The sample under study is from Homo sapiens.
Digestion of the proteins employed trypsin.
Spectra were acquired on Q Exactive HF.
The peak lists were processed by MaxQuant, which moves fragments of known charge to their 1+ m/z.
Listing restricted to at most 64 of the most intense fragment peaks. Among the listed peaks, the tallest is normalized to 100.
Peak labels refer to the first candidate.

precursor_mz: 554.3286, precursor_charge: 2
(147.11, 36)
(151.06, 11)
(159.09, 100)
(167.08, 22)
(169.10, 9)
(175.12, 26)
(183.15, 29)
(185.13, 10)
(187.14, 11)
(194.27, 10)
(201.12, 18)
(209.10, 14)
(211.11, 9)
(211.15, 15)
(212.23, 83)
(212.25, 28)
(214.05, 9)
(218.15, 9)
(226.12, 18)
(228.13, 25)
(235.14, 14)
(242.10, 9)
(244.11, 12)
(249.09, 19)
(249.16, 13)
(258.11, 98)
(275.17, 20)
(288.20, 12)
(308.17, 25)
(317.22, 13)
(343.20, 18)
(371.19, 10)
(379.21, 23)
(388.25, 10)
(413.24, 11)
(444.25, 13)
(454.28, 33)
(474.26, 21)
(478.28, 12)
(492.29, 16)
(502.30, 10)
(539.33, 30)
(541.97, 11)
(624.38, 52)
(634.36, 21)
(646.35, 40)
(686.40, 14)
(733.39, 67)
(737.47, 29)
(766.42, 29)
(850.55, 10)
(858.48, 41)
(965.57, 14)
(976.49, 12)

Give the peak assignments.
m/z 147.11: y1 +K
m/z 317.22: y3 +AV
m/z 454.28: y4 +H
m/z 624.38: y6 +AV
m/z 737.47: y7 +L
m/z 850.55: y8 +L
m/z 965.57: y9 +D
m/z 258.11: b3 +AAD
m/z 371.19: b4 +L
m/z 343.20: a4
m/z 308.17: internal AVH
m/z 379.21: internal AVHA
m/z 413.24: internal ADLL

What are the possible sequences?
AADLLAVHAVK, confident, 99%

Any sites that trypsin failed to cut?
There are none.

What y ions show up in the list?
y1, y3, y4, y6, y7, y8 and y9.

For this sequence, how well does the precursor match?
The deviation from the calculated m/z of 554.3297 is -1.9 ppm.